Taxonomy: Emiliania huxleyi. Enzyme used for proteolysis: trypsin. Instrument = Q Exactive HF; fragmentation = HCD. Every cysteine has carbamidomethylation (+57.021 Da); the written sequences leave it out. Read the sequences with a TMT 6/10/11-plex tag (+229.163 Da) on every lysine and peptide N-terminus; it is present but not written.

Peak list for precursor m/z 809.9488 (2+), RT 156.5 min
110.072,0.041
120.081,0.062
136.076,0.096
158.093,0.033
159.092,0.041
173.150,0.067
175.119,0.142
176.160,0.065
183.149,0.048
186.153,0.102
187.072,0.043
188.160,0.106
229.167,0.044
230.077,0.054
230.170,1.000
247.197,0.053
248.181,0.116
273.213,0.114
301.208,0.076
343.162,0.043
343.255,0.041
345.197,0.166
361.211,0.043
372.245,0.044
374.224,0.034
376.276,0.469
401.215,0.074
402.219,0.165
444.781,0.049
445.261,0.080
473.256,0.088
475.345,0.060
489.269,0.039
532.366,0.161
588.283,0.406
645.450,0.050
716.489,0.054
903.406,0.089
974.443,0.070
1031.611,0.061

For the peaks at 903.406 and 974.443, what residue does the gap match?
The separation is 71.037, consistent with alanine (A) at residue mass 71.037.

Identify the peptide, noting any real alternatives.
- DGADWEALGVK	very strong, 99%

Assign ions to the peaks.
* 230.170 = tag ion
* 376.276 = y1
* 588.283 = b4
* 345.197 = b1
* 402.219 = b2
* 532.366 = y3
* 903.406 = b6
* 473.256 = b3
* 445.261 = a3
* 974.443 = b7
* 1031.611 = y7
* 475.345 = y2
* 716.489 = y5
* 645.450 = y4
* 187.072 = internal-AD
* 159.092 = Imm-W
* 374.224 = a2